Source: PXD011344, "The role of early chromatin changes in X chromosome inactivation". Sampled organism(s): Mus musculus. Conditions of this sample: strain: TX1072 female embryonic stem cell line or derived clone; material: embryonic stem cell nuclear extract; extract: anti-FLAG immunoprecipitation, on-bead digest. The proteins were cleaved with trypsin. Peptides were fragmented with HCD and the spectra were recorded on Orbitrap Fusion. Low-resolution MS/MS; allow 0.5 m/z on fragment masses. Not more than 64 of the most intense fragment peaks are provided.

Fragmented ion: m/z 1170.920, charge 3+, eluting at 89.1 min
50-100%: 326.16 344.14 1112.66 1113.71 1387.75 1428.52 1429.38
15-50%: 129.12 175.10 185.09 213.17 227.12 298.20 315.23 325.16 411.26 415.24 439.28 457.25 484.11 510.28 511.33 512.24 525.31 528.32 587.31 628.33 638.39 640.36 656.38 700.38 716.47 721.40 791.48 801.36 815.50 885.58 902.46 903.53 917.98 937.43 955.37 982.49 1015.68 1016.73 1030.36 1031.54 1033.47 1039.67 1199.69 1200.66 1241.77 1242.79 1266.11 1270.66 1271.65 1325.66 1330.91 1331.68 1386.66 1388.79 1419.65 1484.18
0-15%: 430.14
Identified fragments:
mz,ion
175.10,y1
213.17,b2-H2O
326.16,b3-H2O
344.14,b3
439.28,b4-H2O
457.25,b4
510.28,b5-H2O
512.24,y4-H2O
528.32,b5
587.31,y5
628.33,a6
638.39,b6-H2O
656.38,b6
716.47,y6
815.50,y7
902.46,y8
903.53,y8 isotope
937.43,y17++
1015.68,y9
1112.66,y10
1113.71,y10 isotope
1199.69,y11
1200.66,y11 isotope
1266.11,y23++
1270.66,y12
1271.65,y12 isotope
1428.52,y26++
Interpretation: ETLLAQPVEWKPSGTEQCQDASPLSVEGELLR
Reliability: 99%
Modified residues: none; Calculated monoisotopic mass: 3509.7348 Da; Explained intensity: 54%; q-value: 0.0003; Source protein: Midasin (Mdn1, A2ANY6); Protein's organism: Mus musculus; Residues the ladder does not order: E1-L3, P7-E9, W10-T15, E16-D20, G28-L31